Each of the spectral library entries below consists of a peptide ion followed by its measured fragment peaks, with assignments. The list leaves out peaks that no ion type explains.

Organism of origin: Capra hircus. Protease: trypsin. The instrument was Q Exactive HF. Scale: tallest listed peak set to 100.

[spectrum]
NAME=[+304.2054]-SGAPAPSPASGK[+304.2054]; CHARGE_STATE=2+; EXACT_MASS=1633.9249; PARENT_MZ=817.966
#M/Z	rel. int.	Ion
305.209	21	whole tag
353.182	17	PAPS internal
392.241	31	b(1)
449.261	80	b(2)
451.311	27	y(1)
492.304	84	a(3)
508.339	23	y(2)
520.300	100	b(3)
595.366	39	y(3)
660.393	23	a(5)
688.388	50	b(5)
763.463	61	y(5)
872.473	15	b(7)
947.543	72	y(7)
1115.635	52	y(9)
P(correct): 0.99

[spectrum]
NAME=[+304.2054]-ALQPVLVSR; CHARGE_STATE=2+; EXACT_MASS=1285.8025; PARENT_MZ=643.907
#M/Z	rel. int.	Ion
175.119	99	y(1)
376.244	100	b(1)
489.331	43	b(2)
617.390	67	b(3)
670.423	90	y(6)
798.485	32	y(7)
911.563	81	y(8)
P(correct): 0.95